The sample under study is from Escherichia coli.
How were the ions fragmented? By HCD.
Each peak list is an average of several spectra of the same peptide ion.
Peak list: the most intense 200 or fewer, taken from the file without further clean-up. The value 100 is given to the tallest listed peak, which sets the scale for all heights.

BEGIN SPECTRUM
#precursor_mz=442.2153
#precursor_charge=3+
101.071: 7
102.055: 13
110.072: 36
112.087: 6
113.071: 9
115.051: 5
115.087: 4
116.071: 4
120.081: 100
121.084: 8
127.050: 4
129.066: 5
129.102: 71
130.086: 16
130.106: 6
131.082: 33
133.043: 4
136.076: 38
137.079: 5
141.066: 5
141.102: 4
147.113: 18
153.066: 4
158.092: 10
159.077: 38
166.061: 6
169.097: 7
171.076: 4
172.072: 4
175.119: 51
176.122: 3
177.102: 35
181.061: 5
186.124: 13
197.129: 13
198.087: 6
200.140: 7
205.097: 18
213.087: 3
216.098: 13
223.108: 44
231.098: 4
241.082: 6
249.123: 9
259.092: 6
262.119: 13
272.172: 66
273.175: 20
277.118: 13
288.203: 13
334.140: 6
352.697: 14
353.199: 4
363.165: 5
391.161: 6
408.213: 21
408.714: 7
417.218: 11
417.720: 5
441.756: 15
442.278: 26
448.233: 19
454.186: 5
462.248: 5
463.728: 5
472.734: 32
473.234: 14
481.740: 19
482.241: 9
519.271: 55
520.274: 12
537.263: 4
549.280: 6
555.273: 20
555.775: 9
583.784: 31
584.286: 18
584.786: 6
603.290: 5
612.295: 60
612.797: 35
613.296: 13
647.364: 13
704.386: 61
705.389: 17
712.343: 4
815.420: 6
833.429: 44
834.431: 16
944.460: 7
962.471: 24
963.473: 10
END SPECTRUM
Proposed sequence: TGGFEEGKAC[+57.0215]LR - high
Modified residues: carbamidomethylation on C10
Chemical formula: C55H89N17O19S
Share of listed intensity explained: 69%
Cleavages seen: 11 of 11
Fragment annotation: 102.055 is immonium E; 112.087 is immonium R-NH3; 115.051 is int GG; 120.081 is immonium F; 121.084 is immonium F M+1; 131.082 is a2; 133.043 is immonium C(cam); 141.066 is b2-H2O; 158.092 is y1-NH3; 159.077 is b2; 175.119 is y1; 176.122 is y1 M+1; 177.102 is int GF-CO; 186.124 is int GK; 198.087 is b3-H2O; 200.140 is int KA; 205.097 is int GF; 216.098 is b3; 231.098 is int EE-CO; 241.082 is int EE-H2O; 249.123 is int FE-CO; 259.092 is int EE; 262.119 is int GGF; 277.118 is int FE; 288.203 is y2; 334.140 is int GFE; 352.697 is y6(2+); 353.199 is y6(2+) M+1; 363.165 is b4; 391.161 is int GGFE; 408.213 is y7-H2O(2+); 408.714 is y7-H2O(2+) M+1; 417.218 is y7(2+); 417.720 is y7(2+) M+1; 448.233 is y3; 472.734 is y8-H2O(2+); 473.234 is y8-H2O(2+) M+1; 481.740 is y8(2+); 482.241 is y8(2+) M+1; 519.271 is y4; 520.274 is y4 M+1; 555.273 is y9(2+); 555.775 is y9(2+) M+1; 583.784 is y10(2+); 584.286 is y10(2+) M+1; 584.786 is y10(2+) M+2; 603.290 is y11-H2O(2+); 612.295 is y11(2+); 612.797 is y11(2+) M+1; 613.296 is y11(2+) M+2; 647.364 is y5; 704.386 is y6; 705.389 is y6 M+1; 815.420 is y7-H2O; 833.429 is y7; 834.431 is y7 M+1; 944.460 is y8-H2O; 962.471 is y8; 963.473 is y8 M+1